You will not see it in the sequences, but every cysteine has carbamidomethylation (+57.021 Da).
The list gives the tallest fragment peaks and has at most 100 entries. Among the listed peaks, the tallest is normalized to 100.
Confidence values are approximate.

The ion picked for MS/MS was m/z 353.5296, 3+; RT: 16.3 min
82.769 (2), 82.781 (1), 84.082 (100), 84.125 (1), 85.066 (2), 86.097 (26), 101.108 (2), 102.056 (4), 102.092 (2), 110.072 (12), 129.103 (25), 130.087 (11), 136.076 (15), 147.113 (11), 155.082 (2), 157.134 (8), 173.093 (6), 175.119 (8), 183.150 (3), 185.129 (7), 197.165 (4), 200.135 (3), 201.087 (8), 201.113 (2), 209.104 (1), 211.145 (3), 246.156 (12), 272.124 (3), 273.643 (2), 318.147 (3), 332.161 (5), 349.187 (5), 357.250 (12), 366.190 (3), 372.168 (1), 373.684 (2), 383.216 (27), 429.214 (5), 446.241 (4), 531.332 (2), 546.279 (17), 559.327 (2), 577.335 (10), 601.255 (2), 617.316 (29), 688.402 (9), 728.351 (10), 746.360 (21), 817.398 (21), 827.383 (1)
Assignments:
- y1 +R, 175.119
- y2 +A, 246.156
- y3 +H, 383.216
- y4 +Y, 546.279
- y4++, 273.643
- y5 +A, 617.316
- y6 +E, 746.360
- y6++, 373.684
- y7 +A, 817.398
- y3-NH3, 366.190
- y6-H2O, 728.351
- a1, 101.108
- int(LA-CO), 157.134
- int(AE-CO), 173.093
- int(LA), 185.129
- int(AE), 201.087
- int(HA), 209.104
- int(AEA), 272.124
- int(AYH), 372.168
- imm. K-NH3, 84.082
- imm. L/I, 86.097
- imm. E, 102.056
- imm. H, 110.072
- imm. Y, 136.076
Suggested sequence: KLAEAYHAR
Match probability: 99%
Also possible: none
Mods: none
Calculated mass: 1057.5669 Da
Precursor error: +0.1 ppm
Matched intensity: 72%
Bond coverage: 7 of 8
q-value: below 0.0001
Neutral mass: 1057.567 Da
Residues whose order the peaks leave open: K1-L2

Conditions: Experimental condition: organism: Treponema phagedenis; material: cell pellet. Protease for the digest: trypsin. Data were collected on Q Exactive.